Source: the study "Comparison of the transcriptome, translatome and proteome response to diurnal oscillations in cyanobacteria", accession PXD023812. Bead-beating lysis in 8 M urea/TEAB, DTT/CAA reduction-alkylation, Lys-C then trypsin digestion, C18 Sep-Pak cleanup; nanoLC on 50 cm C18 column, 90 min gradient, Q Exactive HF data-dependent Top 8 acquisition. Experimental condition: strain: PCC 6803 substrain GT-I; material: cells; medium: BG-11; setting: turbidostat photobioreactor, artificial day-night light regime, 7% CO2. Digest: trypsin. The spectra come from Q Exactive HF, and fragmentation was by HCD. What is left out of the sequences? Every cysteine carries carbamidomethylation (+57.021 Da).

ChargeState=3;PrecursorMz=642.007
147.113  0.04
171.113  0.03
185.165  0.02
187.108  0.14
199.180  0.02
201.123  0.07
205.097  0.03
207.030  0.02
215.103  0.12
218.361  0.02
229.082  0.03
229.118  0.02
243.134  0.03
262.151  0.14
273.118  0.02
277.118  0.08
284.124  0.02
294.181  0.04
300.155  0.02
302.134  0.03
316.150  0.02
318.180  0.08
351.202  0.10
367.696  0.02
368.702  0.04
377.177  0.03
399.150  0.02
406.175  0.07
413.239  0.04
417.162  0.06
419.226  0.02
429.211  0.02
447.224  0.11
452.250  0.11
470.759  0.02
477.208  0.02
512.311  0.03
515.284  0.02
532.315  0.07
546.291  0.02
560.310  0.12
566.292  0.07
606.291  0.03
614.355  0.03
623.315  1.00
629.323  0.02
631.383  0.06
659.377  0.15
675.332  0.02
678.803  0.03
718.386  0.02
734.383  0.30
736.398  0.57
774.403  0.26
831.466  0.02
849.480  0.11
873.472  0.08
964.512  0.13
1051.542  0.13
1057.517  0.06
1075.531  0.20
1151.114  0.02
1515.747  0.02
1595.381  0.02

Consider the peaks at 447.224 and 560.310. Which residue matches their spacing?
Peak-to-peak difference 113.086; matches leucine or isoleucine (L/I), residue mass 113.084.

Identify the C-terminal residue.
Lysine, symbol K.

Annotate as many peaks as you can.
147.113 (y1), 171.113 (internal-GL), 187.108 (internal-VS), 201.123 (internal-DL-CO), 205.097 (b2), 215.103 (internal-VD), 229.118 (internal-DL), 243.134 (internal-LE), 273.118 (internal-GNT), 284.124 (internal-DVS-H2O), 294.181 (y2), 300.155 (internal-GLE), 302.134 (internal-DVS), 316.150 (internal-SDL), 318.180 (b3), 351.202 (y3), 368.702 (y7++), 413.239 (internal-GLEL), 417.162 (internal-DVSD), 419.226 (a4), 429.211 (b4-H2O), 447.224 (b4), 452.250 (y4), 532.315 (a5), 560.310 (b5), 566.292 (y5), 606.291 (y6-NH3), 623.315 (y6), 631.383 (a6), 659.377 (b6), 718.386 (y7-H2O), 736.398 (y7), 774.403 (b7), 831.466 (y8-H2O), 849.480 (y8), 873.472 (b8), 964.512 (y9), 1051.542 (y10), 1057.517 (b10-H2O), 1075.531 (b10)

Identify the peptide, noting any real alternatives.
FGLELVDVSDLLGNTGFK 0.99

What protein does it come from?
Aspartate--tRNA(Asp/Asn) ligase (aspS, P73851), residues 296 to 313.

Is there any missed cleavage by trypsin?
Count: 0.

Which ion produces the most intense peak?
m/z 623.315 is labelled y6, which refers to the last 6 residues (GNTGFK), charge 1+.

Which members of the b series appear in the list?
b2, b3, b4, b5, b6, b7, b8 and b10.